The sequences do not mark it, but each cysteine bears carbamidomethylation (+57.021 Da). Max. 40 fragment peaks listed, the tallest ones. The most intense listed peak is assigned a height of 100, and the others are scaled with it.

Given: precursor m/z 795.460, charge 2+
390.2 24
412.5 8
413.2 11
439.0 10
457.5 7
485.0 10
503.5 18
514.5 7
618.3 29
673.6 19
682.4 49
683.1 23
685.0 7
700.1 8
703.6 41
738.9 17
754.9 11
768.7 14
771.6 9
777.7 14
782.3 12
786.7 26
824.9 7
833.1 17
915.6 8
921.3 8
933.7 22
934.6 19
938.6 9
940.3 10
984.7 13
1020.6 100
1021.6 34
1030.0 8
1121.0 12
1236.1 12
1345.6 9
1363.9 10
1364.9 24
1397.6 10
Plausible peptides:
1. LIETLSTESILSKR (prob. 0.99)
Mods: none | Elemental formula: C69H124N18O24 | Explained intensity: 54% | Backbone bonds with an ion: 9 of 13 | Observed mass: 1588.905 Da | Order taken from the database: T7-E8, S9-I10, S12-R14
Labelled peaks: 390.2 y3, 457.5 b4, 503.5 y4, 618.3 y11^2, 682.4 y12^2, 703.6 y6, 738.9 y13^2, 786.7 parent-H2O^2, 915.6 y8-H2O, 933.7 y8, 1020.6 y9, 1021.6 y9 13C, 1363.9 y12

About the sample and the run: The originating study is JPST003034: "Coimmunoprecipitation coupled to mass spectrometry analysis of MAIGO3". Species of origin: Arabidopsis thaliana. The peptides come from proteins digested with trypsin. The instrument was LTQ Orbitrap. The fragment scans are low resolution (about ±0.5 m/z).